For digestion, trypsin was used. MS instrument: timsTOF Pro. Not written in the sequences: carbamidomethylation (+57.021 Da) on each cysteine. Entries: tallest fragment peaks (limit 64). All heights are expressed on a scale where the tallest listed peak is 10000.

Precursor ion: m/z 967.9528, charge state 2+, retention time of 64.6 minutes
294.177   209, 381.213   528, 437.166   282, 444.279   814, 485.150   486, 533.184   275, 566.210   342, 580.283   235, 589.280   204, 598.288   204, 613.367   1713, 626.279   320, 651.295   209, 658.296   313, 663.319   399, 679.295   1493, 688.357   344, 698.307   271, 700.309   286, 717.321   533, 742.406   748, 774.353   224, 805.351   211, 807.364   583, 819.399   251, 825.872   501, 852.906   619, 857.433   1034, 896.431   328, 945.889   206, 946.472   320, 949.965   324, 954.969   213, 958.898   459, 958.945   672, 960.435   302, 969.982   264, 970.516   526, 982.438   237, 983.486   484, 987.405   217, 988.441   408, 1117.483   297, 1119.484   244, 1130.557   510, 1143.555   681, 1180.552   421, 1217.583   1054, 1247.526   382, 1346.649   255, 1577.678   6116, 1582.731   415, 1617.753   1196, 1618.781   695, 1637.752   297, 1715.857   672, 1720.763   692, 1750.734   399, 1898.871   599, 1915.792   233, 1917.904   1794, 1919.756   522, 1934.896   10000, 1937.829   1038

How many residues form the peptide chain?
17 residues in total.

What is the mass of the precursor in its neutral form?
Result 1933.891 Da; calc: (m/z − 1.00728) × 2.

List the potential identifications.
TESTGLESCLDEPVELR [0.99]

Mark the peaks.
y5 613.37, y6 742.41, y7 857.43, y8 970.52, y9 1130.56, y10 1217.58, y11 1346.65, y14 1617.75, y15(2+) 852.91, b6 589.28, b8 805.35, b7-H2O 700.31, p-H2O(2+) 958.95, p 1934.90